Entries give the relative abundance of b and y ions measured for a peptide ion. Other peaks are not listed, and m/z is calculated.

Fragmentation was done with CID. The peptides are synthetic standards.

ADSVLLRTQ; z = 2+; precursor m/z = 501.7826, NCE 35
147.076	4	y1+
187.071	6	b2+
248.124	20	y2+
259.158	1	y4++
274.103	6	b3+
315.700	4	y5++
365.235	1	y6++
373.172	15	b4+
378.224	2	b7++
404.225	54	y3+
408.751	15	y7++
428.748	8	b8++
466.264	14	y8++
486.256	40	b5+
517.309	71	y4+
599.340	28	b6+
630.393	100	y5+
729.462	9	y6+
755.441	36	b7+
816.494	11	y7+
856.489	16	b8+

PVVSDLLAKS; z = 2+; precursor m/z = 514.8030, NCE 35
197.128	25	b2+
234.145	7	y2+
296.197	10	b3+
305.182	5	y3+
367.208	2	y7++
383.229	4	b4+
416.742	2	y8++
418.266	24	y4+
462.282	13	b9++
498.256	12	b5+
531.350	10	y5+
611.340	7	b6+
646.377	9	y6+
724.424	14	b7+
733.409	34	y7+
795.461	42	b8+
832.477	100	y8+
923.556	3	b9+
931.546	8	y9+

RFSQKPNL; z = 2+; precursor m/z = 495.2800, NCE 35
246.145	5	y2+
304.177	4	b2+
343.198	52	y3+
343.695	7	y6++
372.711	14	b6++
391.209	6	b3+
429.733	8	b7++
471.293	4	y4+
519.267	19	b4+
647.362	100	b5+
686.383	1	y6+
744.415	2	b6+
833.452	2	y7+
858.458	2	b7+

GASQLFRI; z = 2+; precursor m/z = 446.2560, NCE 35
129.066	3	b2+
132.102	7	y1+
216.098	14	b3+
274.681	1	y4++
288.203	46	y2+
338.711	9	y5++
344.156	18	b4+
380.709	100	b7++
382.227	87	y6++
417.745	24	y7++
435.271	95	y3+
457.241	35	b5+
548.355	48	y4+
604.309	37	b6+
676.414	11	y5+
760.410	54	b7+
763.446	12	y6+

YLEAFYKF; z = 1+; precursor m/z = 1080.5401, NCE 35
406.197	10	b3+
457.245	24	y3+
477.234	26	b4+
604.313	25	y4+
624.303	55	b5+
675.350	42	y5+
787.366	100	b6+
804.393	27	y6+
915.461	64	b7+
917.477	4	y7+

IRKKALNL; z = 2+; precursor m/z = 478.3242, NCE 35
246.145	8	y2+
355.755	16	b6++
398.287	8	b3+
412.777	49	b7++
421.782	100	y7++
526.382	8	b4+
597.419	5	b5+
686.456	5	y6+
710.504	22	b6+

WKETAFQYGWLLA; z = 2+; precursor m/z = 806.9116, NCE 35
315.182	4	b2+
316.223	4	y3+
444.224	4	b3+
502.302	3	y4+
545.272	4	b4+
556.264	1	b9++
559.324	4	y5+
616.309	15	b5+
649.304	3	b10++
705.846	26	b11++
713.872	2	y12++
722.387	13	y6+
762.388	100	b12++
763.377	62	b6+
850.446	13	y7+
891.436	24	b7+
997.514	21	y8+
1054.499	17	b8+
1068.551	4	y9+
1111.521	6	b9+
1169.599	2	y10+
1297.600	14	b10+
1298.642	11	y11+
1410.684	17	b11+

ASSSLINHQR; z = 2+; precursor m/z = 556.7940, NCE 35
175.119	11	y1+
303.178	29	y2+
333.140	4	b4+
334.185	3	y5++
390.727	9	y6++
405.709	2	b8++
434.243	37	y7++
440.236	64	y3+
446.225	10	b5+
477.759	80	y8++
521.275	44	y9++
667.363	100	y5+
673.352	4	b7+
780.448	26	y6+
810.410	23	b8+
867.480	20	y7+
938.469	17	b9+
954.512	12	y8+

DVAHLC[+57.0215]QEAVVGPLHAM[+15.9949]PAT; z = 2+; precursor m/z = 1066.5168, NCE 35
423.199	7	b4+
435.191	3	y4+
536.283	14	b5+
643.287	9	y6+
696.313	9	b6+
813.906	12	b15++
824.372	10	b7+
849.425	24	b16++
853.424	17	y8+
855.421	1	y16++
910.445	86	y9+
922.943	100	b17++
923.951	28	y17++
953.415	22	b8+
959.469	16	y18++
971.469	4	b18++
1006.988	58	b19++
1009.003	16	y19++
1009.514	50	y10+
1024.452	29	b9+
1108.582	15	y11+
1123.520	61	b10+
1179.619	15	y12+
1222.589	94	b11+
1279.610	22	b12+
1308.662	7	y13+
1436.720	5	y14+
1489.747	8	b14+
1596.751	17	y15+
1626.806	6	b15+
1697.843	7	b16+
1709.835	8	y16+
1844.878	3	b17+

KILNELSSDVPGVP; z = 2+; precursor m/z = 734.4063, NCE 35
369.213	9	y4+
598.356	1	b5+
627.340	11	b12++
670.341	1	y7+
676.875	100	b13++
711.440	2	b6+
1099.599	23	b10+
1253.674	1	b12+
1352.742	7	b13+

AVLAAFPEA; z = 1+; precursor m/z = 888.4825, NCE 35
316.150	7	y3+
355.234	2	b4+
426.271	8	b5+
463.219	12	y4+
534.256	3	y5+
573.340	100	b6+
605.293	2	y6+
670.392	4	b7+
718.377	4	y7+
799.435	9	b8+